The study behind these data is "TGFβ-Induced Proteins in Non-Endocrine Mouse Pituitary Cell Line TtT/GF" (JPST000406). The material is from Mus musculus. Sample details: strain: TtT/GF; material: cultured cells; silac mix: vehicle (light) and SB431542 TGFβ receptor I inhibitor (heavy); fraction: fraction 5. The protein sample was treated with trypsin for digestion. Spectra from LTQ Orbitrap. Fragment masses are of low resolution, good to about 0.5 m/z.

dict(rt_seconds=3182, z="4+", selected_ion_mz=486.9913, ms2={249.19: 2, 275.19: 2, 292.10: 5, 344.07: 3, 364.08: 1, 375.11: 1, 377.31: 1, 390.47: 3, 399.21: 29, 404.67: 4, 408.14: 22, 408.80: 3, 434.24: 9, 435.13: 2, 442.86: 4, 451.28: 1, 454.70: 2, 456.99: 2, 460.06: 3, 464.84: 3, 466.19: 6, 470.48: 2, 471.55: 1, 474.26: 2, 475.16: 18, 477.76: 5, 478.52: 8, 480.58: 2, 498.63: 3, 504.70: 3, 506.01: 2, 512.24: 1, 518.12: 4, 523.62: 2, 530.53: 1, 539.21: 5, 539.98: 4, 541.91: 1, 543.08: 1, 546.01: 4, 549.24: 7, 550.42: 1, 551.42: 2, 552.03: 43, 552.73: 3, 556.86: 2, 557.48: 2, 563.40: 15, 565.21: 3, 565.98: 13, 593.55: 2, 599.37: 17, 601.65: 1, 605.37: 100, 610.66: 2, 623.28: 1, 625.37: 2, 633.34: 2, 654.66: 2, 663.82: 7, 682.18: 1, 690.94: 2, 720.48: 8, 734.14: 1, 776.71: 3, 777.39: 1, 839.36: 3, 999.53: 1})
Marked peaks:
| m/z | ion |
|---|---|
| 292.10 | b2 |
| 408.14 | y7++ |
| 434.24 | y4 |
| 435.13 | y4 isotope |
| 539.21 | y9++ |
| 549.24 | y5 |
| 550.42 | y5 isotope |
| 552.03 | y14+++ |
| 565.98 | b9++ |
| 599.37 | y15-H2O+++ |
| 605.37 | y15+++ |
| 663.82 | y11++ |
| 720.48 | y12++ |
Sequence: MC(+57.02)TLIDK(+6.02)FDEHDGPVR(+6.02)
Match confidence: 99%
Precursor error: +4.6 ppm | Backbone bonds with an ion: 8 of 15 | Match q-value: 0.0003 | Neutral mass: 1943.936 Da | Order not shown by the fragments: T3-L4, D6-K7, F8-D9, E10-H11, G13-R16